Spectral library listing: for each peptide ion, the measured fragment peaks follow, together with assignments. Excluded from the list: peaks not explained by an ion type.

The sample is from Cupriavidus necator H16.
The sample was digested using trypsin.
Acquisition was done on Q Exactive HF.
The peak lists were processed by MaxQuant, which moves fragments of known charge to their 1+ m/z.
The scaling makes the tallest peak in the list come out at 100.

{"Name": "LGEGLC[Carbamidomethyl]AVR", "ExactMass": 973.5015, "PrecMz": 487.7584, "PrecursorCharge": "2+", "msms": {"102.055": [57, "E immonium"], "133.043": [29, "C(cam) immonium"], "143.119": [38, "a2"], "171.113": [63, "b2"], "175.120": [52, "y1"], "187.072": [23, "int. GE"], "244.092": [23, "int. GEG"], "345.220": [17, "y3"], "505.256": [36, "y4"], "675.360": [47, "y6"], "804.400": [23, "y7"], "861.420": [100, "y8"]}}
Reliability: 0.99

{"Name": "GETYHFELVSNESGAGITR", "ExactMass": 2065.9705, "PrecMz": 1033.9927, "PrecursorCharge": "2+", "msms": {"110.072": [100, "H immonium"], "136.076": [22, "Y immonium"], "175.119": [14, "y1"], "187.072": [7, "b2"], "257.141": [9, "int. HF-CO"], "276.167": [9, "y2"], "285.135": [8, "int. HF"], "288.120": [21, "b3"], "301.131": [8, "int. YH"], "433.169": [7, "b4-H2O"], "527.259": [7, "int. HFEL"], "560.248": [17, "a5"], "588.240": [25, "b5"], "661.362": [12, "y7"], "707.319": [14, "a6"], "735.310": [16, "b6"], "864.360": [13, "b7"], "977.449": [7, "b8"], "991.484": [56, "y10"], "1090.544": [37, "y11"], "1203.631": [24, "y12"], "1314.688": [7, "y13-H2O"], "1332.663": [30, "y13"], "1479.743": [34, "y14"], "1616.812": [13, "y15"]}}
Reliability: 0.99

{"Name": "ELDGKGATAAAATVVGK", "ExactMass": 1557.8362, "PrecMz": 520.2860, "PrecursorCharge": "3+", "msms": {"102.055": [25, "a1"], "129.102": [100, "y1-H2O"], "130.086": [18, "y1-NH3"], "147.113": [25, "y1"], "152.107": [6, "y3^2+"], "186.124": [23, "y2-H2O"], "204.134": [76, "y2"], "214.118": [6, "int. AAA"], "215.139": [63, "a2"], "225.123": [19, "b2-H2O"], "226.119": [17, "int. ATA-H2O"], "244.130": [11, "int. ATA"], "254.150": [21, "int. ATV-H2O"], "272.159": [9, "int. ATV"], "301.149": [7, "int. DGK"], "303.203": [85, "y3"], "340.151": [8, "b3-H2O"], "343.198": [7, "int. AATV"], "371.227": [6, "int. ATVV"], "402.272": [13, "y4"], "503.318": [42, "y5"], "556.340": [7, "y6-H2O"], "574.358": [34, "y6"], "645.388": [23, "y7"], "653.319": [7, "b7-H2O"], "716.429": [9, "y8"]}}
Reliability: 0.99

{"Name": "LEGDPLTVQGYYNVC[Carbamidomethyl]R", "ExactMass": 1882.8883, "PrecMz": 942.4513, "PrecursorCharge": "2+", "msms": {"101.072": [7, "Q immonium"], "102.056": [8, "E immonium"], "136.076": [10, "Y immonium"], "158.092": [4, "y1-NH3"], "173.129": [7, "int. TV-CO"], "175.119": [30, "y1"], "183.112": [4, "int. TV-H2O"], "183.150": [58, "int. PL-CO"], "186.087": [6, "int. QG"], "201.124": [9, "int. TV"], "211.144": [53, "int. PL"], "215.139": [54, "a2"], "228.134": [8, "int. VQ"], "243.133": [50, "b2"], "270.108": [7, "int. GDP"], "284.088": [14, "int. EGD-H2O"], "294.181": [41, "int. PLT-H2O"], "300.155": [10, "b3"], "302.099": [13, "int. EGD"], "312.192": [36, "int. PLT"], "318.123": [10, "y2-NH3"], "335.150": [19, "y2"], "415.183": [21, "b4"], "434.217": [6, "y3"], "484.244": [10, "a5"], "512.233": [9, "b5"], "531.234": [5, "y4-NH3"], "539.318": [6, "int. PLTVQ"], "548.261": [9, "y4"], "625.319": [10, "b6"], "708.357": [3, "b7-H2O"], "711.329": [20, "y5"], "726.361": [8, "b7"], "825.439": [4, "b8"], "874.380": [13, "y6"], "931.408": [74, "y7"], "1042.448": [14, "y8-NH3"], "1059.468": [100, "y8"], "1158.535": [60, "y9"], "1242.564": [4, "y10-NH3"], "1259.579": [77, "y10"], "1372.667": [16, "y11"], "1469.727": [50, "y12"]}}
Reliability: 0.99

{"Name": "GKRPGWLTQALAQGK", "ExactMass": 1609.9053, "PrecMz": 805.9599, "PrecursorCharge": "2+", "msms": {"101.072": [32, "Q immonium"], "112.088": [16, "R-NH3 immonium"], "129.103": [83, "y1-H2O"], "130.086": [24, "y1-NH3"], "147.113": [34, "y1"], "185.129": [10, "int. AL"], "186.088": [11, "int. QG"], "186.124": [25, "b2"], "200.103": [27, "int. QA"], "204.135": [100, "y2"], "230.114": [11, "int. TQ"], "314.184": [32, "y3-H2O"], "315.167": [54, "y3-NH3"], "332.192": [44, "y3"], "342.225": [31, "b3"], "403.231": [31, "y4"], "587.343": [11, "y6"], "1024.568": [13, "b9"], "1067.618": [10, "a10"], "1095.619": [14, "b10"], "1251.725": [13, "a12"], "1279.711": [38, "b12"], "1407.805": [15, "b13"]}}
Reliability: 0.99